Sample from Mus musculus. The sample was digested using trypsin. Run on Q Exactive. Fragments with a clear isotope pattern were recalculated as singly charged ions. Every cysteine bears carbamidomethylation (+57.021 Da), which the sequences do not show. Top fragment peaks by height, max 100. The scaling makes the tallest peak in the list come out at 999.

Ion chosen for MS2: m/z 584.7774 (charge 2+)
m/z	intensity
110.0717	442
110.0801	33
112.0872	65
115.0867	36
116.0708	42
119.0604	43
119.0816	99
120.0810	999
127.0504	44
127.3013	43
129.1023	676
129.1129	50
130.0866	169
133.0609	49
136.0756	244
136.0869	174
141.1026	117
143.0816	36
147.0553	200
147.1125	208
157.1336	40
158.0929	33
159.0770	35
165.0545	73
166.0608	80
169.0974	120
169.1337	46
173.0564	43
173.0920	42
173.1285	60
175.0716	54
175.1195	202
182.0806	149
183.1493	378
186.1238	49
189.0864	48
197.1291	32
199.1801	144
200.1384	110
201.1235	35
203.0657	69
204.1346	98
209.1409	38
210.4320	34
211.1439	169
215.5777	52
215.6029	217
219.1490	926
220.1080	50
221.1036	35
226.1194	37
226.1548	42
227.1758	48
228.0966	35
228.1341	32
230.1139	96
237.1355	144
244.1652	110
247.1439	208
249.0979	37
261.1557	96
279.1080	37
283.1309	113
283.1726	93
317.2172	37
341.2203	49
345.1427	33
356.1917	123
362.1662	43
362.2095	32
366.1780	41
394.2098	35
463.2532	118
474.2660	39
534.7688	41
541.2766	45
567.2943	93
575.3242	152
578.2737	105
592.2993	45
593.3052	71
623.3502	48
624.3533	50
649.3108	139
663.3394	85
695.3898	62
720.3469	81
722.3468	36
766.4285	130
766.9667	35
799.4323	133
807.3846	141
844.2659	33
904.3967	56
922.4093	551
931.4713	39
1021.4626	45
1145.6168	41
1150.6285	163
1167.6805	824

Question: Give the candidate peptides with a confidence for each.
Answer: FVDSAADTTGGK
Confidence: 99%

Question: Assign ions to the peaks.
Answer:
120.0810 imm F
219.1490 a2
129.1023 y1-H2O
922.4093 y10
147.1125 y1
247.1439 b2
130.0866 y1-NH3
807.3846 y9
649.3108 y7
463.2532 y5
578.2737 y6
204.1346 y2
261.1557 y3
230.1139 internal SAA
720.3469 y8
904.3967 y10-H2O
186.1238 y2-H2O
1021.4626 y11
362.1662 b3
345.1427 internal DSAA
362.2095 y4

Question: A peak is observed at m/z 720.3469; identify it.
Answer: What appears at m/z 720.3469 is y8, namely the last 8 residues (AADTTGGK), charge 1+.

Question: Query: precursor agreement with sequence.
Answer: Theory gives m/z 584.7777; the error is then -0.5 ppm.